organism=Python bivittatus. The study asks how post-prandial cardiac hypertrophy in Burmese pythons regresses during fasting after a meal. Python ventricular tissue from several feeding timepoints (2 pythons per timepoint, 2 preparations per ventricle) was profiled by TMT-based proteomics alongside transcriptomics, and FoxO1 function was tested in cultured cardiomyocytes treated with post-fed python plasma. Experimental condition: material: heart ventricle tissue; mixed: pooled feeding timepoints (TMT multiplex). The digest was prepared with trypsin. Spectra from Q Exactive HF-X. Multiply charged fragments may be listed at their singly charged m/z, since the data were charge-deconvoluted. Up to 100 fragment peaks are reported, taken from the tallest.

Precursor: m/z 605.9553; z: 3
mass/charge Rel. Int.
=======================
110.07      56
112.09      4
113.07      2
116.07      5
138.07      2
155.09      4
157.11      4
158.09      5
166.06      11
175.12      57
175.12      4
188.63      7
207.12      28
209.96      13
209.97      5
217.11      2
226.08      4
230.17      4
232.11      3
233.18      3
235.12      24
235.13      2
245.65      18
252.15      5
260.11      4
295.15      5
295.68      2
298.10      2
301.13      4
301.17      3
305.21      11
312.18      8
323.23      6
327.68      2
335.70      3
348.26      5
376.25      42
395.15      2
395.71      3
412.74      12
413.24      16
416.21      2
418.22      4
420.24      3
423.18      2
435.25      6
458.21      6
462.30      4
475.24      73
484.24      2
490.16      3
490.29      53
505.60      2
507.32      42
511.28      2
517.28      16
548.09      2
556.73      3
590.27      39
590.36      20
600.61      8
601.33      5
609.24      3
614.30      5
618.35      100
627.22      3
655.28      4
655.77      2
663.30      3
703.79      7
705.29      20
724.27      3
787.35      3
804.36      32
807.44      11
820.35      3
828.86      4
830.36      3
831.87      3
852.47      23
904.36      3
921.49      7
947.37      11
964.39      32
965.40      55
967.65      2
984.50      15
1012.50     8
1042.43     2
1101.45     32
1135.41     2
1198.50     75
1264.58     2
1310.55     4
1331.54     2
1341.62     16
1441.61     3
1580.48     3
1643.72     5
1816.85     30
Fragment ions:
- 175.12: y(1)
- 312.18: y(2)
- 475.24: y(3)
- 590.27: y(4)
- 705.29: y(5)
- 804.36: y(6)
- 964.39: y(7)
- 1101.45: y(8)
- 1198.50: y(9)
- 376.25: b(1)
- 490.29: b(2)
- 618.35: b(3)
- 852.47: b(5)
- 1012.50: b(6)
- 1341.62: b(9)
- 157.11: y(1)-H2O
- 158.09: y(1)-NH3
- 295.15: y(2)-NH3
- 458.21: y(3)-NH3
- 947.37: y(7)-NH3
- 601.33: b(3)-NH3
- 418.22: b(5)-NH3++
- 348.26: a(1)
- 462.30: a(2)
- 590.36: a(3)
- 984.50: a(6)
- 207.12: internal-PH-CO
- 232.11: internal-C[Carbamidomethyl]V-CO
- 235.12: internal-PH
- 260.11: internal-C[Carbamidomethyl]V
- 298.10: internal-HC[Carbamidomethyl]
- 301.13: internal-YH
- 395.15: internal-PHC[Carbamidomethyl]
- 490.16: internal-C[Carbamidomethyl]VDD
- 609.24: internal-PHC[Carbamidomethyl]VD
- 724.27: internal-PHC[Carbamidomethyl]VDD
- 110.07: immonium H
- 112.09: immonium R-NH3
- 305.21: cleaved tag
Peptide: [TMTpro]-ANQPHC[Carbamidomethyl]VDDYHR
Conf.: 99%
Mods: a TMTpro tag on the N-terminus and carbamidomethylation on C6
Elemental formula: C70[13C]7H115N23[15N]2O24S
Precursor mass error: -0.1 ppm
Explained intensity: 68%
Bonds covered: 11 of 11
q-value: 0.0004
Protein: Zyxin (ZYX, A0A9F2QBF9)
Protein positions: 505-516
Taxon: Python bivittatus
Observed mass: 1814.844 Da
Residues whose order the peaks leave open: none